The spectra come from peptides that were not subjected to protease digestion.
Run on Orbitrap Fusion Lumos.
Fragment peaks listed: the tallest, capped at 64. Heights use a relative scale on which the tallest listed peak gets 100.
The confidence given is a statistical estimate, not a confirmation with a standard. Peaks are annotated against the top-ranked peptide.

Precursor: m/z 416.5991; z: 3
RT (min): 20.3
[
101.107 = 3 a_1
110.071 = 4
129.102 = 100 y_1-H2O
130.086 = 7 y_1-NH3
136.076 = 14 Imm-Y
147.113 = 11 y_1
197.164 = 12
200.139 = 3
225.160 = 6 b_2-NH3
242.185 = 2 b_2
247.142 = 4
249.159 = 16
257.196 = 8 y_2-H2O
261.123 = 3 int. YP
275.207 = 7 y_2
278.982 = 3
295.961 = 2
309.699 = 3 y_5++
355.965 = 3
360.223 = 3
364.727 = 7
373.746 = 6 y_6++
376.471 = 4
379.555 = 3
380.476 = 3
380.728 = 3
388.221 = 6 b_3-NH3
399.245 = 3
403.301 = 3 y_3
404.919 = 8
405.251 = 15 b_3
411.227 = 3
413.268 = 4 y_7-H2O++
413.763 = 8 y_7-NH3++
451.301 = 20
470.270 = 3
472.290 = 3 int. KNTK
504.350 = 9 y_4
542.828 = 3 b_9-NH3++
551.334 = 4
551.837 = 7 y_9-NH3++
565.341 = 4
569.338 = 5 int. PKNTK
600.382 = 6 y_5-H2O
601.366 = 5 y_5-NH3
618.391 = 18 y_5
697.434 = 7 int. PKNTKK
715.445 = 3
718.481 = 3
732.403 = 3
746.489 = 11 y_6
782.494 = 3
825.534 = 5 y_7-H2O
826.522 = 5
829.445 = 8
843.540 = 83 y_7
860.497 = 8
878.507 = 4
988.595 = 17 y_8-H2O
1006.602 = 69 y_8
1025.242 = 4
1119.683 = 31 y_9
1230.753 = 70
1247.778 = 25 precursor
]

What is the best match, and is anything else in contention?
  KIYPKNTKKK (99%)